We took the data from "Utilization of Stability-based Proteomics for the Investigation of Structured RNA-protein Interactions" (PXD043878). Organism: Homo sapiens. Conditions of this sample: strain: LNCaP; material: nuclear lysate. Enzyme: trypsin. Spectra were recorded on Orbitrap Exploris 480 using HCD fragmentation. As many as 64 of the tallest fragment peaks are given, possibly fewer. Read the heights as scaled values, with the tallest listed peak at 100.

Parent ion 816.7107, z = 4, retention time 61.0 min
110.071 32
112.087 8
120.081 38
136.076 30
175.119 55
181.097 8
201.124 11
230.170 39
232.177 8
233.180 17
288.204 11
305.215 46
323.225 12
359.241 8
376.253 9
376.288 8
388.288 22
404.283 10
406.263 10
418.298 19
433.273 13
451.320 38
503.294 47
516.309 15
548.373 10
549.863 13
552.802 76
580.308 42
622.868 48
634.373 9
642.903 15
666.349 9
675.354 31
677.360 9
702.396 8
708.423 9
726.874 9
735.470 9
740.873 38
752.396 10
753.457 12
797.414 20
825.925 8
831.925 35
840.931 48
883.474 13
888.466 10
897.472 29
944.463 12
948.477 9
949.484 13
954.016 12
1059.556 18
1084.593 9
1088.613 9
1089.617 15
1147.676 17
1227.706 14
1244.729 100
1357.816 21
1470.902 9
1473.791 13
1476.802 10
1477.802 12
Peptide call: (+304.21)-SLEAARGN(+0.98)GTSMISLIIPPK(+304.21)DQISR (very likely, 95%)
Modified residues: a TMTpro tag on the N-terminus, deamidation on N8 and a TMTpro tag on K20 | Chemical formula: C129[13C]14H245N35[15N]4O44S | Precursor mass error: -2.1 ppm | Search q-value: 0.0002 | Protein's organism: Homo sapiens | Neutral mass: 3262.814 Da
Assigned peaks:
ion	m/z
imm(R-17)	112.09
y1	175.12
IS internal	201.12
tag ion	305.22
y4	503.29
b8^2	552.80
y8^2	622.87
b3	634.37
b11-18^2	666.35
b11^2	675.35
b12^2	740.87
b13^2	797.41
b14-18^2	831.93
b14^2	840.93
b15-18^2	888.47
b15^2	897.47
b16^2	954.02
precursor^3	1088.61
y7	1147.68
y8-17	1227.71
y8	1244.73
y9	1357.82
y10	1470.90